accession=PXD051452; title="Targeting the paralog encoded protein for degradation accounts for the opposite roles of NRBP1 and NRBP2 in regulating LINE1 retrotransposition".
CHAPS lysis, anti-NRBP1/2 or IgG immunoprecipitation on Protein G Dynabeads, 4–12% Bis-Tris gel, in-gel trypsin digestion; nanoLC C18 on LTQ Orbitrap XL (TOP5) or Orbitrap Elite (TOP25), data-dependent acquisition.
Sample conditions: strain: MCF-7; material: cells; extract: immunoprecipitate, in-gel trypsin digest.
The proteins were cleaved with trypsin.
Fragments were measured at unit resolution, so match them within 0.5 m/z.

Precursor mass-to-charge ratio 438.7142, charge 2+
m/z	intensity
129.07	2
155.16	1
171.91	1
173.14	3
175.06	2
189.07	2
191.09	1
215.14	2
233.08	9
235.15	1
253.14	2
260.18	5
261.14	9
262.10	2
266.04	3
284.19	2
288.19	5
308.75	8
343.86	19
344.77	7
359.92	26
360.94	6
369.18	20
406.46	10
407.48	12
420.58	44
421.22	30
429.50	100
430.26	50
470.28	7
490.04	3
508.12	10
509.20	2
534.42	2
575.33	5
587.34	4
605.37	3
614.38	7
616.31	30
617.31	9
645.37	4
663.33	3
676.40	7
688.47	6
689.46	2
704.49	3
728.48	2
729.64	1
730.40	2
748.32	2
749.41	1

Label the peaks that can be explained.
p-H2O++ 429.50
y3 369.18
b4 508.12
y4 470.28
y5 688.47
b5-H2O 587.34
b5 605.37
y1 175.06
y5 13C 689.46
b4 13C 509.20

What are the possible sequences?
#1 TSW(diox)TPPR [strong]

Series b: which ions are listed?
b4 and b5.